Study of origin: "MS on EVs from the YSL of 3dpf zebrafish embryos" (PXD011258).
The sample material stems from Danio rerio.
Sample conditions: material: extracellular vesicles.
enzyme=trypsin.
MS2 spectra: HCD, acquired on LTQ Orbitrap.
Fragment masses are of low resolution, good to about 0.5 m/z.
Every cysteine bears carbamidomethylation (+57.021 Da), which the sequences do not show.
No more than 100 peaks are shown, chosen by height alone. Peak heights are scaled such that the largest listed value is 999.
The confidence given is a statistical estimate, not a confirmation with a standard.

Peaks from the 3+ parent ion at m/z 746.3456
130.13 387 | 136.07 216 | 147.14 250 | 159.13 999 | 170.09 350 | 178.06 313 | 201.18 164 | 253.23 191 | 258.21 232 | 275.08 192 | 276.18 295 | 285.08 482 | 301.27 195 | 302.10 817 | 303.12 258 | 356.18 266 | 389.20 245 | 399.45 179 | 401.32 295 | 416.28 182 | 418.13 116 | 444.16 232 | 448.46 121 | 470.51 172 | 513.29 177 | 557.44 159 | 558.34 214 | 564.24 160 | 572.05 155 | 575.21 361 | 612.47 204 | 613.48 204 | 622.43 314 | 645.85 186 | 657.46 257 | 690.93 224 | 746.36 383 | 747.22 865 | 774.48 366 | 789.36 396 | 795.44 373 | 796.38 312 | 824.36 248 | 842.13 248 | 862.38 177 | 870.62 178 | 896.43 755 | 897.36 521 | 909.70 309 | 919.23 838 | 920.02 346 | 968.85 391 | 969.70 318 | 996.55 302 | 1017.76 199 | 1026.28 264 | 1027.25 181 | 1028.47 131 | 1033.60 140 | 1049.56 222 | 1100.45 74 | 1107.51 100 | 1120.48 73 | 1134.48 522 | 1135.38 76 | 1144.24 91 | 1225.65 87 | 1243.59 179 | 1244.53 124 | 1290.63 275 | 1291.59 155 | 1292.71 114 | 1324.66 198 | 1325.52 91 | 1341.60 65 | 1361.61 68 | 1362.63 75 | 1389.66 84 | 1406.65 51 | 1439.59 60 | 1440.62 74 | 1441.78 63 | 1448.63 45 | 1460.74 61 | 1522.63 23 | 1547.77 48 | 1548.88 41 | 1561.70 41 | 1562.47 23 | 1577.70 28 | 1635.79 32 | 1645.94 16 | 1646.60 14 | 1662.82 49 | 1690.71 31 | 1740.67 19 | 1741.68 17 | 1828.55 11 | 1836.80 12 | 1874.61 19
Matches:
1. WDVPYHDGGSQVTGYWIEK: 99%
Calculated monoisotopic mass: 2236.0225 Da
Precursor mass error: -3.4 ppm
Bond coverage: 13 of 18
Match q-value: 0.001
Protein match: Titin isoform X1 (ttn.2, A0AC58GHF7)
Organism: Danio rerio
Neutral mass: 2236.015 Da
Residues the ladder does not order: G8-V12, G14-Y15
Peak identities: 147.14 y1, 276.18 y2, 389.20 y3, 575.21 y4, 795.44 y6, 896.43 y7, 1324.66 y12, 1439.59 y13, 789.36 y14++, 870.62 y15++, 1836.80 y16, 919.23 y16++, 968.85 y17++, 1026.28 y18++, 302.10 b2, 401.32 b3, 201.18 b3++, 1341.60 b12, 1662.82 b15, 130.13 y1-NH3, 258.21 y2-H2O, 136.07 immonium Y, 159.13 immonium W, 897.36 y7 isotope, 1325.52 y12 isotope